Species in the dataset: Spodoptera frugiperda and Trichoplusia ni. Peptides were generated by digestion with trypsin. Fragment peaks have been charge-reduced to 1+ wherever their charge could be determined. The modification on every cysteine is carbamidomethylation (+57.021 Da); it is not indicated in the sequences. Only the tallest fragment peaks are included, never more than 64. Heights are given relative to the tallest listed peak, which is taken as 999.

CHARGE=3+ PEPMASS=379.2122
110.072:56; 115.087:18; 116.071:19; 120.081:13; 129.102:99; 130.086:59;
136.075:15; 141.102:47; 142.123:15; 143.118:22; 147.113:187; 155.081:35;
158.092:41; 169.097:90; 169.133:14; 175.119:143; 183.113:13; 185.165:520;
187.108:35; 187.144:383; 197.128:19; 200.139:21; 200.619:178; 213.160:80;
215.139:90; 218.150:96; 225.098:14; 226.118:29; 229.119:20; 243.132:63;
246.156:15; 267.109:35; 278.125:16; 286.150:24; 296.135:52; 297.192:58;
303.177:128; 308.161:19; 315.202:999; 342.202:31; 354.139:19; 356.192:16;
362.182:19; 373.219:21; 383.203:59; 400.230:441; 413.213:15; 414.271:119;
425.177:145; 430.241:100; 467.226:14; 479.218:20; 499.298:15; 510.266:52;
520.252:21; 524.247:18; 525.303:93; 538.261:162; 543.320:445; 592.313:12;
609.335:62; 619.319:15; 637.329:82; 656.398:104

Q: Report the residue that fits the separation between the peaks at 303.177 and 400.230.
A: The two peaks differ by 97.053; this matches proline (P), residue mass 97.053.

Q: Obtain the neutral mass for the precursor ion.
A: The value is 1134.615 Da, the product of (m/z − 1.00728) and 3.

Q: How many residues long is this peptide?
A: 11 residues in total.

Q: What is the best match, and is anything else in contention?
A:
  ASHELVVPGAR [99%]

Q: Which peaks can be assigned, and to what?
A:
110.072 → imm(H)
158.092 → y(1)-NH3
175.119 → y(1)
200.619 → y(4)++
226.118 → PGA internal
246.156 → y(2)
278.125 → b(3)-H2O
286.150 → y(3)-NH3
296.135 → b(3)
303.177 → y(3)
342.202 → ELV internal
354.139 → SHE internal
383.203 → y(4)-NH3
400.230 → y(4)
425.177 → b(4)
467.226 → SHEL internal
499.298 → y(5)
510.266 → a(5)
520.252 → b(5)-H2O
538.261 → b(5)
609.335 → a(6)
619.319 → b(6)-H2O
637.329 → b(6)

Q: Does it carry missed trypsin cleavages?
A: No.